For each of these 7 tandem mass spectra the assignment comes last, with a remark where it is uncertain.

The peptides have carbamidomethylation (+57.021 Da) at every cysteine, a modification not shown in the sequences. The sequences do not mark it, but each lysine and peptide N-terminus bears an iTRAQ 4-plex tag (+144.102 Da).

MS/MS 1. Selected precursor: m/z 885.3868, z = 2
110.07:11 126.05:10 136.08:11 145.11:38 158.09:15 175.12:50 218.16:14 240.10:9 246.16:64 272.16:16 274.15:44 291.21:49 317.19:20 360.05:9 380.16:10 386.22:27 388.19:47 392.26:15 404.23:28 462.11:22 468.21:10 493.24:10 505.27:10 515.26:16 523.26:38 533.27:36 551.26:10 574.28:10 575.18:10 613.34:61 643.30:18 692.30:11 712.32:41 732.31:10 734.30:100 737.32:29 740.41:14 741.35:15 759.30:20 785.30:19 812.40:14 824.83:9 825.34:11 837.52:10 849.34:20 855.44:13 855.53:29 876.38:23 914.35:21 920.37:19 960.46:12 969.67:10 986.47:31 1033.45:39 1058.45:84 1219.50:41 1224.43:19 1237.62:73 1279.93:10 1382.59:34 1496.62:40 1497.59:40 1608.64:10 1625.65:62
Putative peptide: ENYGELADCCTK with a sodium ion in place of a proton (+21.982 Da) (unlocalised) (confidence 0.90)
Peak identities:
110.07 11 unknown
126.05 10 unknown
136.08 11 imm Y
145.11 38 cleaved tag
158.09 15 unknown
175.12 50 unknown
218.16 14 unknown
240.10 9 unknown
246.16 64 a1
272.16 16 unknown
274.15 44 b1
291.21 49 y1
317.19 20 unknown
360.05 9 unknown
380.16 10 unknown
386.22 27 unknown
388.19 47 b2
392.26 15 y2
404.23 28 unknown
462.11 22 unknown
468.21 10 unknown
493.24 10 unknown
505.27 10 unknown
515.26 16 unknown
523.26 38 a3
533.27 36 unknown
551.26 10 b3
574.28 10 unknown
575.18 10 unknown
613.34 61 unknown
643.30 18 unknown
692.30 11 unknown
712.32 41 y4
732.31 10 unknown
734.30 100 unknown
737.32 29 b5
740.41 14 unknown
741.35 15 unknown
759.30 20 unknown
785.30 19 unknown
812.40 14 unknown
824.83 9 unknown
825.34 11 unknown
837.52 10 unknown
849.34 20 y5
855.44 13 unknown
855.53 29 unknown
876.38 23 parent-H2O(2+)
914.35 21 unknown
920.37 19 y6
960.46 12 unknown
969.67 10 unknown
986.47 31 unknown
1033.45 39 y7
1058.45 84 b8
1219.50 41 y9
1224.43 19 unknown
1237.62 73 unknown
1279.93 10 unknown
1382.59 34 y10
1496.62 40 y11
1497.59 40 unknown
1608.64 10 unknown
1625.65 62 unknown

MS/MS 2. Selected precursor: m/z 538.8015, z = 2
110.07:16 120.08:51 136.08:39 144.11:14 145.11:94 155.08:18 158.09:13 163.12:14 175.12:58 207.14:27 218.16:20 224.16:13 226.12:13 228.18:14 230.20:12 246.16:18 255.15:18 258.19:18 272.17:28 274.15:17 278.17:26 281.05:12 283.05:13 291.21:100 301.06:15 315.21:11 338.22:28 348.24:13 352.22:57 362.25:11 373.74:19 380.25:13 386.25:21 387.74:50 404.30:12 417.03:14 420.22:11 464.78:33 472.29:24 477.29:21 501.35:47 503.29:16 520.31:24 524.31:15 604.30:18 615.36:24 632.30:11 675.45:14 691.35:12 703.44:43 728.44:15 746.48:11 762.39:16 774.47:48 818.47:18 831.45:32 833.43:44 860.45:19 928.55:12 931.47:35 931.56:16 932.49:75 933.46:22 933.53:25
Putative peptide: ASVSDLSPR via the M+1 peak (confidence 0.55) or VAAMSVAQR (confidence 0.15)
Another sequence also explains some of the peaks.
Peak identities, taking the likeliest candidate:
110.07 16 unknown
120.08 51 unknown
136.08 39 unknown
144.11 14 unknown
145.11 94 cleaved tag
155.08 18 unknown
158.09 13 y1-NH3
163.12 14 unknown
175.12 58 y1
207.14 27 unknown
218.16 20 unknown
224.16 13 unknown
226.12 13 unknown
228.18 14 unknown
230.20 12 unknown
246.16 18 unknown
255.15 18 y2-NH3
258.19 18 unknown
272.17 28 y2
274.15 17 unknown
278.17 26 unknown
281.05 12 unknown
283.05 13 unknown
291.21 100 unknown
301.06 15 unknown
315.21 11 unknown
338.22 28 unknown
348.24 13 unknown
352.22 57 unknown
362.25 11 unknown
373.74 19 unknown
380.25 13 unknown
386.25 21 unknown
387.74 50 unknown
404.30 12 unknown
417.03 14 unknown
420.22 11 unknown
464.78 33 unknown
472.29 24 y4
477.29 21 unknown
501.35 47 unknown
503.29 16 unknown
520.31 24 unknown
524.31 15 unknown
604.30 18 b5
615.36 24 unknown
632.30 11 unknown
675.45 14 unknown
691.35 12 unknown
703.44 43 unknown
728.44 15 unknown
746.48 11 unknown
762.39 16 unknown
774.47 48 unknown
818.47 18 unknown
831.45 32 unknown
833.43 44 unknown
860.45 19 y8
928.55 12 unknown
931.47 35 unknown
931.56 16 unknown
932.49 75 unknown
933.46 22 unknown
933.53 25 unknown

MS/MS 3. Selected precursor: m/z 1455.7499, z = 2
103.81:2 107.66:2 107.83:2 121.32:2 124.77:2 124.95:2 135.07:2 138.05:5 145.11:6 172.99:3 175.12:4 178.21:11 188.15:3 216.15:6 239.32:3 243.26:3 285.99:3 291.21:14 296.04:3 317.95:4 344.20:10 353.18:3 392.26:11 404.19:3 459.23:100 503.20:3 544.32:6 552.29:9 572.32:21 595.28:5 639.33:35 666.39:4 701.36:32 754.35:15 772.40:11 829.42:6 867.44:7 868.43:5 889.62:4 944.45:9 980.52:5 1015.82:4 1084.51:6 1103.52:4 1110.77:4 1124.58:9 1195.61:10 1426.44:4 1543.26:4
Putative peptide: AQDIEAGDGTTSVVIIAGSLLDSCTK via the M+1 peak (confidence 0.99)
Matched intensity: 76%
Cleavages seen: 17 of 25
Peak identities:
103.81 2 unknown
107.66 2 unknown
107.83 2 unknown
121.32 2 unknown
124.77 2 unknown
124.95 2 unknown
135.07 2 unknown
138.05 5 unknown
145.11 6 cleaved tag
172.99 3 unknown
175.12 4 unknown
178.21 11 unknown
188.15 3 a1
216.15 6 b1
239.32 3 unknown
243.26 3 unknown
285.99 3 unknown
291.21 14 y1
296.04 3 unknown
317.95 4 unknown
344.20 10 b2
353.18 3 unknown
392.26 11 y2
404.19 3 unknown
459.23 100 b3
503.20 3 unknown
544.32 6 a4
552.29 9 y3
572.32 21 b4
595.28 5 unknown
639.33 35 y4
666.39 4 unknown
701.36 32 b5
754.35 15 y5
772.40 11 b6
829.42 6 b7
867.44 7 y6
868.43 5 unknown
889.62 4 unknown
944.45 9 b8
980.52 5 y7
1015.82 4 unknown
1084.51 6 b10-H2O
1103.52 4 unknown
1110.77 4 unknown
1124.58 9 y9
1195.61 10 y10
1426.44 4 unknown
1543.26 4 unknown

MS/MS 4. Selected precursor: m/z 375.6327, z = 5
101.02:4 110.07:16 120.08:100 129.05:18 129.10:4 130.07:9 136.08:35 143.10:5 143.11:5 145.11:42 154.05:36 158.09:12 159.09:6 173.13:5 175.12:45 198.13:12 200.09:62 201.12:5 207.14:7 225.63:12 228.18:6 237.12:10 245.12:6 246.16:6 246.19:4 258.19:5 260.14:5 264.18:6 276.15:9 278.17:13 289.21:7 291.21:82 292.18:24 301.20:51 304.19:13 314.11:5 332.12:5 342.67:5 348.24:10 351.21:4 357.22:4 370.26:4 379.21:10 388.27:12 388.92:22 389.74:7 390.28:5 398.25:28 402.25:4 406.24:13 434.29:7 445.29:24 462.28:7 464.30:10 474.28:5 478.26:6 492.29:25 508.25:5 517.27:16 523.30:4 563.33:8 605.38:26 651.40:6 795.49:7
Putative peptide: FSLAFPKPPRPGK (confidence 0.99)
Matched intensity: 49%
Cleavages seen: 10 of 12
Peak identities:
101.02 4 unknown
110.07 16 unknown
120.08 100 imm F
129.05 18 unknown
129.10 4 unknown
130.07 9 unknown
136.08 35 unknown
143.10 5 unknown
143.11 5 unknown
145.11 42 cleaved tag
154.05 36 unknown
158.09 12 unknown
159.09 6 unknown
173.13 5 SL-CO internal
175.12 45 unknown
198.13 12 unknown
200.09 62 unknown
201.12 5 SL internal
207.14 7 unknown
225.63 12 unknown
228.18 6 unknown
237.12 10 unknown
245.12 6 unknown
246.16 6 unknown
246.19 4 unknown
258.19 5 unknown
260.14 5 unknown
264.18 6 a1
276.15 9 unknown
278.17 13 unknown
289.21 7 unknown
291.21 82 y1
292.18 24 b1
301.20 51 y4(2+)
304.19 13 unknown
314.11 5 unknown
332.12 5 unknown
342.67 5 unknown
348.24 10 y2
351.21 4 a2
357.22 4 unknown
370.26 4 PK internal
379.21 10 b2
388.27 12 unknown
388.92 22 y8(3+)
389.74 7 y6-NH3(2+)
390.28 5 unknown
398.25 28 y6(2+)
402.25 4 unknown
406.24 13 unknown
434.29 7 unknown
445.29 24 y3
462.28 7 unknown
464.30 10 a3
474.28 5 b3-H2O
478.26 6 unknown
492.29 25 b3
508.25 5 unknown
517.27 16 unknown
523.30 4 unknown
563.33 8 b4
605.38 26 unknown
651.40 6 unknown
795.49 7 y6

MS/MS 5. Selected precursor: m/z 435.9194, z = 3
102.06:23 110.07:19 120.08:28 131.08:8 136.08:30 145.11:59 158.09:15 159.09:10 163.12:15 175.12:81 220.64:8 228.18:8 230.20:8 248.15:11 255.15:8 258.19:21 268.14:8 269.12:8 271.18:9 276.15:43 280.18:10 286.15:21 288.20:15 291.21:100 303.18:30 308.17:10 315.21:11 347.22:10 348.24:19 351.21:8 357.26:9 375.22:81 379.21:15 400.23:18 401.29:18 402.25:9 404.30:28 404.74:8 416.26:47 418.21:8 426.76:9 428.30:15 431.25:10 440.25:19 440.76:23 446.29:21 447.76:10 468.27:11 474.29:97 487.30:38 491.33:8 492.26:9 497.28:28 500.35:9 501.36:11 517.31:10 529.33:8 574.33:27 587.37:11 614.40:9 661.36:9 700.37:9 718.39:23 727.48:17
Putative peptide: ALASSGSGAGLLR via the M+2 peak (confidence 0.98)
Matched intensity: 22%
Cleavages seen: 6 of 12
Peak identities:
102.06 23 unknown
110.07 19 unknown
120.08 28 unknown
131.08 8 unknown
136.08 30 unknown
145.11 59 cleaved tag
158.09 15 y1-NH3
159.09 10 unknown
163.12 15 unknown
175.12 81 y1
220.64 8 unknown
228.18 8 unknown
230.20 8 unknown
248.15 11 unknown
255.15 8 unknown
258.19 21 unknown
268.14 8 unknown
269.12 8 unknown
271.18 9 y2-NH3
276.15 43 unknown
280.18 10 unknown
286.15 21 unknown
288.20 15 y2
291.21 100 unknown
303.18 30 unknown
308.17 10 unknown
315.21 11 unknown
347.22 10 unknown
348.24 19 unknown
351.21 8 unknown
357.26 9 unknown
375.22 81 unknown
379.21 15 unknown
400.23 18 unknown
401.29 18 y3
402.25 9 unknown
404.30 28 unknown
404.74 8 unknown
416.26 47 unknown
418.21 8 unknown
426.76 9 unknown
428.30 15 unknown
431.25 10 unknown
440.25 19 unknown
440.76 23 unknown
446.29 21 unknown
447.76 10 unknown
468.27 11 unknown
474.29 97 unknown
487.30 38 b4
491.33 8 unknown
492.26 9 unknown
497.28 28 unknown
500.35 9 unknown
501.36 11 unknown
517.31 10 unknown
529.33 8 unknown
574.33 27 b5
587.37 11 unknown
614.40 9 unknown
661.36 9 unknown
700.37 9 b7-H2O
718.39 23 b7
727.48 17 unknown

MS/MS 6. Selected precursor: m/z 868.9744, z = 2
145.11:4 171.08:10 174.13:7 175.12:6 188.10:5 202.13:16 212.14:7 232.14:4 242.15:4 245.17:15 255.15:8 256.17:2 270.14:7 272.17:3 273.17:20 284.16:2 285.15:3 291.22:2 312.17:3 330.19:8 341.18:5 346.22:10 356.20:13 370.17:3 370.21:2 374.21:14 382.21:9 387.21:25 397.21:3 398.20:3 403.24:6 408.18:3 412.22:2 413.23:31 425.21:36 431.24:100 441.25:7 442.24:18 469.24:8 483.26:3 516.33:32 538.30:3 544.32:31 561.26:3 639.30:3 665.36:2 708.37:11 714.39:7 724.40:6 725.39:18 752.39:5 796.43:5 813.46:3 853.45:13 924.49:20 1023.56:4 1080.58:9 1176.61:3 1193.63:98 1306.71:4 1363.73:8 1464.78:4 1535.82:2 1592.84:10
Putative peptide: GATGLP[Oxidation]GVAGAP[Oxidation]GLP[Oxidation]GPR (confidence 0.75)
Peak identities:
145.11 4 cleaved tag
171.08 10 P[Oxidation]G internal
174.13 7 a1
175.12 6 y1
188.10 5 unknown
202.13 16 b1
212.14 7 unknown
232.14 4 unknown
242.15 4 unknown
245.17 15 a2
255.15 8 y2-NH3
256.17 2 unknown
270.14 7 P[Oxidation]GV internal
272.17 3 y2
273.17 20 b2
284.16 2 GLP[Oxidation] internal
285.15 3 GVAG internal
291.22 2 unknown
312.17 3 y3-NH3
330.19 8 unknown
341.18 5 GLP[Oxidation]G internal
346.22 10 a3
356.20 13 b3-H2O
370.17 3 unknown
370.21 2 unknown
374.21 14 b3
382.21 9 unknown
387.21 25 unknown
397.21 3 P[Oxidation]GLP[Oxidation] internal
398.20 3 P[Oxidation]GVAG internal
403.24 6 a4
408.18 3 unknown
412.22 2 unknown
413.23 31 b4-H2O
425.21 36 y4-NH3
431.24 100 b4
441.25 7 unknown
442.24 18 y4
469.24 8 P[Oxidation]GVAGA internal
483.26 3 unknown
516.33 32 a5
538.30 3 y5-NH3
544.32 31 b5
561.26 3 unknown
639.30 3 unknown
665.36 2 unknown
708.37 11 y7-NH3
714.39 7 b7
724.40 6 unknown
725.39 18 y7
752.39 5 unknown
796.43 5 y8
813.46 3 b8
853.45 13 y9
924.49 20 y10
1023.56 4 y11
1080.58 9 y12
1176.61 3 y13-NH3
1193.63 98 y13
1306.71 4 y14
1363.73 8 y15
1464.78 4 y16
1535.82 2 y17
1592.84 10 unknown

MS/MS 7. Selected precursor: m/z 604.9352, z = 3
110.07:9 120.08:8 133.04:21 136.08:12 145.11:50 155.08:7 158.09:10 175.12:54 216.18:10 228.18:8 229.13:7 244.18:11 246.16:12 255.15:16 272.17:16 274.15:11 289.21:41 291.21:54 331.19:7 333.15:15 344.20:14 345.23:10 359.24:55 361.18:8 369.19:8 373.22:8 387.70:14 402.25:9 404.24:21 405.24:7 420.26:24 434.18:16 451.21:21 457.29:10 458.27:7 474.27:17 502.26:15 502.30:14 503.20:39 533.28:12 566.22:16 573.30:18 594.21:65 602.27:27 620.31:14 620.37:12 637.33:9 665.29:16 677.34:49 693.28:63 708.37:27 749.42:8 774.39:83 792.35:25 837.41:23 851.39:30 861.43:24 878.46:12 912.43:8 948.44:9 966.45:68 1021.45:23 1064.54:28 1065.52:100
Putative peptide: ECCVVCSPGSFNPR (confidence 0.99)
Matched intensity: 41%
Cleavages seen: 11 of 13
Peak identities:
110.07 9 unknown
120.08 8 imm F
133.04 21 imm C(cam)
136.08 12 unknown
145.11 50 cleaved tag
155.08 7 unknown
158.09 10 y1-NH3
175.12 54 y1
216.18 10 unknown
228.18 8 unknown
229.13 7 unknown
244.18 11 unknown
246.16 12 a1
255.15 16 y2-NH3
272.17 16 y2
274.15 11 b1
289.21 41 unknown
291.21 54 unknown
331.19 7 unknown
333.15 15 unknown
344.20 14 unknown
345.23 10 unknown
359.24 55 unknown
361.18 8 unknown
369.19 8 y3-NH3
373.22 8 unknown
387.70 14 y7(2+)
402.25 9 unknown
404.24 21 unknown
405.24 7 unknown
420.26 24 unknown
434.18 16 b2
451.21 21 unknown
457.29 10 unknown
458.27 7 unknown
474.27 17 unknown
502.26 15 unknown
502.30 14 unknown
503.20 39 unknown
533.28 12 y4
566.22 16 a3
573.30 18 unknown
594.21 65 b3
602.27 27 unknown
620.31 14 y5
620.37 12 unknown
637.33 9 unknown
665.29 16 a4
677.34 49 y6
693.28 63 b4
708.37 27 unknown
749.42 8 unknown
774.39 83 y7
792.35 25 b5
837.41 23 unknown
851.39 30 unknown
861.43 24 unknown
878.46 12 unknown
912.43 8 unknown
948.44 9 unknown
966.45 68 unknown
1021.45 23 y9
1064.54 28 unknown
1065.52 100 unknown

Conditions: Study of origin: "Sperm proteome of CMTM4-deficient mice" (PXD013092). The origin of the sample is Mus musculus. Sample details: material: sperm; itraq mix: Cmtm4 knockout and wild type. Digestion: trypsin. Mass spectrometer used: Q Exactive.